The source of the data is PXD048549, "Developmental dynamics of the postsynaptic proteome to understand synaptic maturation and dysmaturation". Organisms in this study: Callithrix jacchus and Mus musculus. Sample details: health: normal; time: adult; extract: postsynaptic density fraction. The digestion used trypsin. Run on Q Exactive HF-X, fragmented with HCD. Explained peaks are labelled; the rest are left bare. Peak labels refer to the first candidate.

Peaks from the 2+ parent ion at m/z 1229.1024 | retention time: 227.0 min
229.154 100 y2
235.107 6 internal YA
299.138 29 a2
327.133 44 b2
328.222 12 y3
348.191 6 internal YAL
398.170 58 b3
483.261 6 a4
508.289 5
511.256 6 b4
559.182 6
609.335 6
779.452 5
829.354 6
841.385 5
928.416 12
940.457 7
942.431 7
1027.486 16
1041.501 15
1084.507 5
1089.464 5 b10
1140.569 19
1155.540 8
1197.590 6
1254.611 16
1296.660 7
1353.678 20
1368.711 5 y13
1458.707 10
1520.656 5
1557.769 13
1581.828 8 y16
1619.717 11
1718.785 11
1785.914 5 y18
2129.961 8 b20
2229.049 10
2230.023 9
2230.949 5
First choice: YYALC[Carboxymethyl]GFGGVLSC[Carboxymethyl]GLTHTAVVPL
Conf.: high, 90%
Next best: n/a
PTMs: carboxymethylation on C5 and carboxymethylation on C13; Mass error: +6.0 ppm; Matched intensity: 55%; Bonds covered: 8 of 22; Neutral mass: 2456.190 Da; Cleavage: one end was not made by the enzyme; Residues the ladder does not order: G6-F7, G8-V10, L11-V20, P22-L23